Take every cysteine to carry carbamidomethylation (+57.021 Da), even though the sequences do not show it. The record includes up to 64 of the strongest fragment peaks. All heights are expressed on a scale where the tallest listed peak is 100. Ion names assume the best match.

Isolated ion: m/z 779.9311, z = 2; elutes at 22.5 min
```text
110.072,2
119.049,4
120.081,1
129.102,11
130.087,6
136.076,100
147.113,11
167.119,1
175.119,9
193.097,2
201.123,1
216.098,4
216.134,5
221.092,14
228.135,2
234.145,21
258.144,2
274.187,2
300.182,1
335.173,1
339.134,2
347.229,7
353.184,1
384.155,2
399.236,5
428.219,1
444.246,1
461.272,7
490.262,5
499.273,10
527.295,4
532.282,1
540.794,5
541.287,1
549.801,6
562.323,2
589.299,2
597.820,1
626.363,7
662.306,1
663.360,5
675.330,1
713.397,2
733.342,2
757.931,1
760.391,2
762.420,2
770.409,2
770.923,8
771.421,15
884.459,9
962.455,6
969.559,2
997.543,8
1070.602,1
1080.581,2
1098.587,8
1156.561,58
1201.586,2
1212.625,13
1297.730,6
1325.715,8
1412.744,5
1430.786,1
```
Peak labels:
ion	m/z
y1-H2O+	129.102
y1-NH3+	130.087
y1+	147.113
LS internal	201.123
TN internal	216.098
y2-H2O+	216.134
QV internal	228.135
y2+	234.145
y3+	347.229
b3+	399.236
y4-NH3+	444.246
y4+	461.272
b9-H2O++	490.262
b9++	499.273
b4+	527.295
b10-H2O++	540.794
b10-NH3++	541.287
b10++	549.801
y5+	562.323
b11-H2O++	597.820
b5+	626.363
b12++	663.360
b6+	713.397
b7+	770.409
precursor-H2O++	770.923
precursor-NH3++	771.421
b8+	884.459
b9+	997.543
a10+	1070.602
b10-H2O+	1080.581
b10+	1098.587
b11+	1212.625
a12+	1297.730
b12+	1325.715
b13+	1412.744
Likeliest peptide: RIEQVSGNLTNLSK (99%)
Formula: C65H115N21O23 | Theoretical neutral mass: 1557.8475 Da | Error: +0.1 ppm | Matched intensity: 49% | Order not shown by the fragments: R1-E3

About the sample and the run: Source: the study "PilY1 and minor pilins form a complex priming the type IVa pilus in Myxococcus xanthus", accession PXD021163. Taxonomy: Myxococcus xanthus DK 1622. Conditions of this sample: strain: DK1622 derivative. The protease used was trypsin. Acquisition was done on Q Exactive.